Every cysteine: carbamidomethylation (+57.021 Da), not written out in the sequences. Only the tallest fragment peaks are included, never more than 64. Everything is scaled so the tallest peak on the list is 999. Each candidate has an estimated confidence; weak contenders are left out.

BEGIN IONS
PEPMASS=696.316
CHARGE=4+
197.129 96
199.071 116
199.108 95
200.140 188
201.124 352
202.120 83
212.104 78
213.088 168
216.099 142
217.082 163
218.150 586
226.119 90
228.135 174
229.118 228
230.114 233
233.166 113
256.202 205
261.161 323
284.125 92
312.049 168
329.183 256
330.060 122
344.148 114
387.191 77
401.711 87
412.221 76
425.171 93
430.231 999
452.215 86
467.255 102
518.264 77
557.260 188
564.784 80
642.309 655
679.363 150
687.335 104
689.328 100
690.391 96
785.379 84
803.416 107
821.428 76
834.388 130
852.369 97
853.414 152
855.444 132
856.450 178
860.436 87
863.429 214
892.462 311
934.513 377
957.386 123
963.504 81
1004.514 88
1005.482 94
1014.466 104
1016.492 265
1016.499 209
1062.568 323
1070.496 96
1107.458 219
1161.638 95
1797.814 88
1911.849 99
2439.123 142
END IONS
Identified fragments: 218.15: y2+, 430.23: y4+, 642.31: y6+, 892.46: y8+, 785.38: y13++, 2439.12: y21+, 229.12: b2+, 344.15: b3+, 200.14: y2-H2O+, 412.22: y4-H2O+, 201.12: a2+, 284.13: internal PDA, 425.17: internal PDPD, 689.33: internal PEHIPD
Plausible peptides:
  IDDPTDSKPEDWDKPEHIPDPDAK with a sodium ion in place of a proton (+21.982 Da); the site is not settled (40%)
Neutral mass: 2781.235 Da

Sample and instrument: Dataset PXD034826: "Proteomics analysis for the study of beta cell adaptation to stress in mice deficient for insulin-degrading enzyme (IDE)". The biological source of the sample is Mus musculus. Conditions of this sample: strain: NOD; material: pancreatic islets. Peptides were generated by digestion with trypsin. Spectra from timsTOF. Processing: isotope clusters collapsed and converted to charge 1; other peaks left as measured.